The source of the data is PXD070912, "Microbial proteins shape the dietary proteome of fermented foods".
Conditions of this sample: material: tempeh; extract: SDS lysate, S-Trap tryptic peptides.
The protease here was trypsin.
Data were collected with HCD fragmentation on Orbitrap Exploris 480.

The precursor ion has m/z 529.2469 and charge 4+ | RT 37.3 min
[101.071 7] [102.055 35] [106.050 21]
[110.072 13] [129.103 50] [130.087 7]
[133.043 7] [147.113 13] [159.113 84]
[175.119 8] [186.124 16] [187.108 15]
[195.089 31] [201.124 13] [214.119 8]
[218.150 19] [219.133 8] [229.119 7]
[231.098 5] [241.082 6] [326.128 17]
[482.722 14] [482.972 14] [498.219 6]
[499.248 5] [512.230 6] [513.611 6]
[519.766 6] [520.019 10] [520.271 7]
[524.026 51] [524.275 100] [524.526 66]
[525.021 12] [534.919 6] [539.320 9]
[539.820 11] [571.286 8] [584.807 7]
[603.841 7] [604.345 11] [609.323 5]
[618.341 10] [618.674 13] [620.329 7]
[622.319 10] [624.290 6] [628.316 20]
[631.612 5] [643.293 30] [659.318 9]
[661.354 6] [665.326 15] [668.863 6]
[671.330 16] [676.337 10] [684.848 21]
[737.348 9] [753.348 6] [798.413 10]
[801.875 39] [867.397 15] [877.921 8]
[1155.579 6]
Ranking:
1. SVGHMPSTKEEGHDFQEAK, probability 99%
Mods: none | Chemical formula: C89H136N26O32S | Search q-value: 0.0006 | Observed mass: 2112.958 Da | Specificity: one end was not made by the enzyme | Order not fixed by the main ion series: S1-V2, S7-H13, F15-E17
Peaks accounted for:
147.113,y(1)+
218.150,y(2)+
622.319,y(5)+
737.348,y(6)+
753.348,y(13)++
801.875,y(14)++
534.919,y(14)+++
867.397,y(15)++
624.290,y(16)+++
643.293,y(17)+++
482.722,y(17)++++
187.108,b(2)+
512.230,b(5)+
498.219,b(14)+++
129.103,y(1)-H2O+
130.087,y(1)-NH3+
201.124,y(2)-NH3+
159.113,a(2)+
326.128,internal GHM
101.071,immonium Q
102.055,immonium E
110.072,immonium H
482.972,y(17)++++ iso1